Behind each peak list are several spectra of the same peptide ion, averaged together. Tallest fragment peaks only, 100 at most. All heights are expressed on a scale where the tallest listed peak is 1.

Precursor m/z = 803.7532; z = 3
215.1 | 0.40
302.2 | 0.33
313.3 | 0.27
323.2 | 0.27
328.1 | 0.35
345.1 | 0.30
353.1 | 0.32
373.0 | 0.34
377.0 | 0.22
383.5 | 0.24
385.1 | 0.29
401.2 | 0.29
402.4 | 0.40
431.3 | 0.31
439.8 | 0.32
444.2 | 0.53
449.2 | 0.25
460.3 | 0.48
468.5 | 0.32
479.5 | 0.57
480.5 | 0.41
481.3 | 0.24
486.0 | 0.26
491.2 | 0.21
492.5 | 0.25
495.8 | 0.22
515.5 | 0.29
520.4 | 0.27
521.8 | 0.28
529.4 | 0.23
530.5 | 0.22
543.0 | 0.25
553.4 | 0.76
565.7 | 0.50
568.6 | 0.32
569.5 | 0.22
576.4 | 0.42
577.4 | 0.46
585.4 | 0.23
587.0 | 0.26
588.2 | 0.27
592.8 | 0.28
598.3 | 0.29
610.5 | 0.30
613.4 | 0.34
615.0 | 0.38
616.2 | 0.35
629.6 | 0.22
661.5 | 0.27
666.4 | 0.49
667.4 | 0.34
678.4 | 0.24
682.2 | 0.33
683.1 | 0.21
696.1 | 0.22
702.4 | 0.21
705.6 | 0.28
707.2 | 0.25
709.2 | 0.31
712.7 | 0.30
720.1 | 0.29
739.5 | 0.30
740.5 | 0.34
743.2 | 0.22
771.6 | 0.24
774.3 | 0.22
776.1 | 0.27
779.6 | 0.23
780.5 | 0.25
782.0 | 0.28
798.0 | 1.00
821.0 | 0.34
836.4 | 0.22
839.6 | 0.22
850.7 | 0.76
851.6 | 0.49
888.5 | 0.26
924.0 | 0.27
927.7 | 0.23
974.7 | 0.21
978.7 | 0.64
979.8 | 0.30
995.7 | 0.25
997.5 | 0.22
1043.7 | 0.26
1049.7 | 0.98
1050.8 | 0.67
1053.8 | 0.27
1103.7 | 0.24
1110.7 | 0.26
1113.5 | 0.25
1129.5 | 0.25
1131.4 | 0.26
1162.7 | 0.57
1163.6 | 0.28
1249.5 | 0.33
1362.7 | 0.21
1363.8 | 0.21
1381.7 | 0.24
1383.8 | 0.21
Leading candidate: AN[+0.9840]DAAGDGTTTATVLAQAIITEGL[+6.0201]K [almost certain, 99%]
Modifications: deamidation on N2 and a heavy SILAC label on L24
Intensity explained: 32%
Taxon: Escherichia coli
Stretches of unproven order: A1-D3, G6-T9, T10-A12, T13-V14, T21-E22, G23-K25
Marked peaks: 323.2: y3, 553.4: y5, 666.4: y6, 779.6: y7, 850.7: y8, 978.7: y9, 1049.7: y10, 1162.7: y11, 682.2: y13(2+), 302.2: b3, 444.2: b5, 774.3: b9, 780.5: b17(2+), 974.7: y20-H2O(2+), 598.3: b7-H2O, 515.5: b12-H2O(2+), 565.7: b13-H2O(2+), 771.6: b17-H2O(2+), 798.0: prec-H2O(3+), 851.6: y8 M+1, 1050.8: y10 M+1, 1163.6: y11 M+1

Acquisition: Derived from Escherichia coli. How were the ions fragmented? By HCD. Fragment tolerance: 0.5 m/z.